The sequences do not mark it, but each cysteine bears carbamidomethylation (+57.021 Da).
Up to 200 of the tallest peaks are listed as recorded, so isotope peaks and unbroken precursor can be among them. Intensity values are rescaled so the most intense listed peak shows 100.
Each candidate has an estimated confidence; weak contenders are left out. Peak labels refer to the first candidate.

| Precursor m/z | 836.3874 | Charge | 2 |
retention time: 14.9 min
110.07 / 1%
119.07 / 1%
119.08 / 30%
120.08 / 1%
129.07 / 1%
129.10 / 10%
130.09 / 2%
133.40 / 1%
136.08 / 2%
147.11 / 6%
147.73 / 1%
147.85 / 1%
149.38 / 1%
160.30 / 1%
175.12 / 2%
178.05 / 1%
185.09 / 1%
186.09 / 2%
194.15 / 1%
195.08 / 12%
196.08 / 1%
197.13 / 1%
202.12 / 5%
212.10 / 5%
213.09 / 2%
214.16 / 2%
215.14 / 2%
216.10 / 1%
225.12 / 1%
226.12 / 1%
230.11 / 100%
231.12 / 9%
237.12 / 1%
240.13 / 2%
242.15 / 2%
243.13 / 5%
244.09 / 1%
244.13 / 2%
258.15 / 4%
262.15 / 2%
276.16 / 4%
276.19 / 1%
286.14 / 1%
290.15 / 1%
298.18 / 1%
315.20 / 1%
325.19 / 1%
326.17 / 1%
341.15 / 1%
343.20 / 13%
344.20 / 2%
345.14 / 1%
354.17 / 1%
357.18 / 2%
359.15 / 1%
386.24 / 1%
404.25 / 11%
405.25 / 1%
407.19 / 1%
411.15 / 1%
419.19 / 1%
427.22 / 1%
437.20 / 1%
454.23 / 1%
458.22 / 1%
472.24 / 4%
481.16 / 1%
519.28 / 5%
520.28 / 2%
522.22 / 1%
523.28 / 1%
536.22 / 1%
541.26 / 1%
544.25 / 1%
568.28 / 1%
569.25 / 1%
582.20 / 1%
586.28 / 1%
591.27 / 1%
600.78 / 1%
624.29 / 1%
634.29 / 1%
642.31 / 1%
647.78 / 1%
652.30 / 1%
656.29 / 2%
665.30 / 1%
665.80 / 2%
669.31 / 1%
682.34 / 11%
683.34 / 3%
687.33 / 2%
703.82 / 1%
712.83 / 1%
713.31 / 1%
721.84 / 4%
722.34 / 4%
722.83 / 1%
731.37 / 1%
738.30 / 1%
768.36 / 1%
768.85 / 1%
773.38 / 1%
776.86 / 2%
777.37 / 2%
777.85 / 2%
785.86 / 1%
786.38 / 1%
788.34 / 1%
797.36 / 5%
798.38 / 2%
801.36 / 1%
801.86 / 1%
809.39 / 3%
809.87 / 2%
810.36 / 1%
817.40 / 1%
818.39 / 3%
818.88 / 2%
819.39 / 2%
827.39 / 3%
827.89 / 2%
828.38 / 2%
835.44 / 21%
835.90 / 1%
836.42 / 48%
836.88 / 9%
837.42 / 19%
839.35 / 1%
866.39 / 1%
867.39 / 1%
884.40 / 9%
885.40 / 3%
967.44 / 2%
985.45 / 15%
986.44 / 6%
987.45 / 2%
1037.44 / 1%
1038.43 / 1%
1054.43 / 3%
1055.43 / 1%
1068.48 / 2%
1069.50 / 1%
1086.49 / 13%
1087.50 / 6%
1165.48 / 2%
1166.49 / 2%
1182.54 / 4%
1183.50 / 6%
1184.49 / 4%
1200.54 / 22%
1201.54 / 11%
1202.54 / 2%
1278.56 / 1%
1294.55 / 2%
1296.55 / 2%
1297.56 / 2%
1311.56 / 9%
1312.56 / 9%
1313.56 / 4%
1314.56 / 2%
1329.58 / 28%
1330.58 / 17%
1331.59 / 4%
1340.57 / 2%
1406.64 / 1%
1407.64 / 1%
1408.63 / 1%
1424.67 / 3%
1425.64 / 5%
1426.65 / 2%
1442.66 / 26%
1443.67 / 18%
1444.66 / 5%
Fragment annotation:
147.11: y1 +K
276.16: y2 +E
404.25: y3 +K
519.28: y4 +D
682.34: y5 +Y
797.36: y6 +D
884.40: y7 +S
985.45: y8 +T
1086.49: y9 +T
1200.54: y10 +N
600.78: y10²⁺
1329.58: y11 +E
665.30: y11²⁺
1442.66: y12 +I
721.84: y12²⁺
785.86: y13²⁺ +Q
230.11: b2 +TQ
343.20: b3 +I
472.24: b4 +E
586.28: b5 +N
687.33: b6 +T
129.10: y1-H2O
130.09: y1-NH3
258.15: y2-H2O
386.24: y3-H2O
866.39: y7-H2O
967.44: y8-H2O
1068.48: y9-H2O
1182.54: y10-H2O
1311.56: y11-H2O
1312.56: y11-NH3
656.29: y11-H2O²⁺
1425.64: y12-NH3
712.83: y12-H2O²⁺
713.31: y12-NH3²⁺
776.86: y13-H2O²⁺
212.10: b2-H2O
213.09: b2-NH3
325.19: b3-H2O
326.17: b3-NH3
454.23: b4-H2O
568.28: b5-H2O
569.25: b5-NH3
202.12: a2
315.20: a3
827.39: prec-H2O²⁺
214.16: internal QI-CO
215.14: internal IE-CO
216.10: internal NT
225.12: internal IE-H2O
242.15: internal QI
243.13: internal IE
244.09: internal EN
244.13: internal DK
345.14: internal ENT
357.18: internal IEN
407.19: internal YDK
458.22: internal IENT
481.16: internal SDYD
522.22: internal DYDK
136.08: Y immonium
231.12: b2+i
344.20: b3+i
405.25: y3+i
665.80: y11²⁺+i
683.34: y5+i
722.34: y12²⁺+i
722.83: y12²⁺+2i
777.37: y13-H2O²⁺+i
827.89: prec-H2O²⁺+i
828.38: prec-H2O²⁺+2i
867.39: y7-H2O+i
885.40: y7+i
986.44: y8+i
987.45: y8+2i
1087.50: y9+i
1201.54: y10+i
1202.54: y10+2i
1313.56: y11-NH3+i
1314.56: y11-NH3+2i
1330.58: y11+i
1331.59: y11+2i
1426.65: y12-NH3+i
1443.67: y12+i
Plausible peptides:
1. TQIENTTSDYDKEK (confidence 99%)
Elemental formula: C69H110N18O30
Precursor mass error: -2.0 ppm
Share of listed intensity explained: 66%
Neutral mass: 1670.760 Da
Residues whose order the peaks leave open: none

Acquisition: Sample details: organism: human gut metagenome; material: feces (ex vivo cultured gut microbiota). Peptides were generated by digestion with trypsin. MS instrument: Orbitrap Exploris 480 | fragmentation: HCD.